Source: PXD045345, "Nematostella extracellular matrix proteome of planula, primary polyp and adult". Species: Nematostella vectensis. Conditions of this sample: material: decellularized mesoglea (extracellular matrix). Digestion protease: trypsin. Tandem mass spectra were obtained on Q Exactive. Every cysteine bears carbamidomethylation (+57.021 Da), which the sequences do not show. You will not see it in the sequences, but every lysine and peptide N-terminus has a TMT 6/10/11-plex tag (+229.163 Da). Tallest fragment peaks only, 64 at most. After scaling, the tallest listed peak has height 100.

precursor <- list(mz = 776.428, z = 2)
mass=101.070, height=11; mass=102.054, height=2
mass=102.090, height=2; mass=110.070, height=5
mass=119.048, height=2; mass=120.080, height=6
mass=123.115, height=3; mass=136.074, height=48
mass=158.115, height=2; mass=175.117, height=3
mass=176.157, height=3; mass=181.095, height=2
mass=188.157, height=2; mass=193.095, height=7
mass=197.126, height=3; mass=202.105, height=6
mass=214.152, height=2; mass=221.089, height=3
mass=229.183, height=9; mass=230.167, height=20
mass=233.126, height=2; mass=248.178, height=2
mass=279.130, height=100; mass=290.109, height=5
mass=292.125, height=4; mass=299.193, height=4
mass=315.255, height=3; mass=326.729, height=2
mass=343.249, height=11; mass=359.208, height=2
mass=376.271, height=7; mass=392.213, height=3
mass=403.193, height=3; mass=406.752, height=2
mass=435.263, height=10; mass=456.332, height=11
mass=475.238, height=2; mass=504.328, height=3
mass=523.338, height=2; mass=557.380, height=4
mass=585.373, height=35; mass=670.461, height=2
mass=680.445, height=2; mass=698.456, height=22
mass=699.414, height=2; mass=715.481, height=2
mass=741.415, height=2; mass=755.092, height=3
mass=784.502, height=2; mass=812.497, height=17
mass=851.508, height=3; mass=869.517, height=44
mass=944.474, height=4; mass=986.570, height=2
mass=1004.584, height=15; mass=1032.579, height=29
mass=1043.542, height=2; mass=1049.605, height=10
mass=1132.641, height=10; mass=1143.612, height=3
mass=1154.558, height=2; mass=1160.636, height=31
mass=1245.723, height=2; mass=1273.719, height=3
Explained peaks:
  101.070 Imm-Q
  102.054 Imm-E
  136.074 Imm-Y
  193.095 int GY-CO
  221.089 int GY
  230.167 tag ion
  279.130 y2
  292.125 int YQ
  315.255 a1
  343.249 b1
  392.213 y3
  456.332 b2
  557.380 a3
  585.373 b3
  670.461 a4
  680.445 b4-H2O
  698.456 b4
  784.502 a5
  812.497 b5
  851.508 b6-H2O
  869.517 b6
  1004.584 a7
  1032.579 b7
  1132.641 a8
  1143.612 b8-NH3
  1160.636 b8
  1245.723 a9
  1273.719 b9
Sequence: LLELNGYQIPY 99%
Mods: only the fixed ones; Calculated monoisotopic mass: 1550.8547 Da; Intensity explained: 79%; Backbone bonds with an ion: 9 of 10; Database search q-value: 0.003; Protein match: alanine transaminase (NEMVEDRAFT_v1g235651, A7SLG7); Neutral mass: 1550.841 Da; Termini: one end was not made by the enzyme; Order not shown by the fragments: P10-Y11